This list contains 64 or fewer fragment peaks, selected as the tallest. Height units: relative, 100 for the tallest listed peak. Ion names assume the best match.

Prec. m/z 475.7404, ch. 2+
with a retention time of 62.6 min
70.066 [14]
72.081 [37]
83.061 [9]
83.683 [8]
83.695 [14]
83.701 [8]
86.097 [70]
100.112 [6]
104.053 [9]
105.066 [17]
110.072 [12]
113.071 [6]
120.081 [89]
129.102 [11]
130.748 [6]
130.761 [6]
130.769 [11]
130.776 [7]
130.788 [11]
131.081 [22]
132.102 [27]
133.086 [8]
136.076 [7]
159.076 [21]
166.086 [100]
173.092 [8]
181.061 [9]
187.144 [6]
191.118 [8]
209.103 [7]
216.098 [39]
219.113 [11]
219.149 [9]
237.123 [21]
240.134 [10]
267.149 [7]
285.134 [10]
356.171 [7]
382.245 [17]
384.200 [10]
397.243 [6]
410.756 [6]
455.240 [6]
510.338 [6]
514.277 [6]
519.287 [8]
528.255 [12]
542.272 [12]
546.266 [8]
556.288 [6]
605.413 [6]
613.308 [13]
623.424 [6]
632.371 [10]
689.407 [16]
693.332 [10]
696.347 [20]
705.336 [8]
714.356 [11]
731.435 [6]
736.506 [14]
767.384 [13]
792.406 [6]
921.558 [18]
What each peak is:
- 166.086: y1
- 120.081: Imm-F
- 72.081: Imm-V
- 131.081: a2
- 159.076: b2
- 237.123: y2
- 696.347: b7-H2O
- 613.308: b6
- 767.384: b8-H2O
- 528.255: y5-H2O
- 110.072: Imm-H
- 542.272: b5
- 219.113: y2-H2O
- 714.356: b7
- 285.134: FH internal
- 384.200: VFH internal
- 240.134: b3-H2O
- 693.332: y6
- 546.266: y5
- 173.092: AT internal
- 356.171: FHA internal
- 209.103: HA internal
- 514.277: a5
- 792.406: y7
- 455.240: VFHA internal
Match: ASVFHATAF, probability 99%
Monoisotopic mass: 949.4658 Da
Share of listed intensity explained: 51%
Bonds covered: 7 of 8
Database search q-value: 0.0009
Source protein: Serpin H1 (SERPINH1, P50454)
Organism: Homo sapiens

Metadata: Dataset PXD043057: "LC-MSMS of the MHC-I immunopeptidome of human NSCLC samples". Material from Homo sapiens was analysed. There was no protease digestion in this experiment. The instrument in this experiment was orbitrap.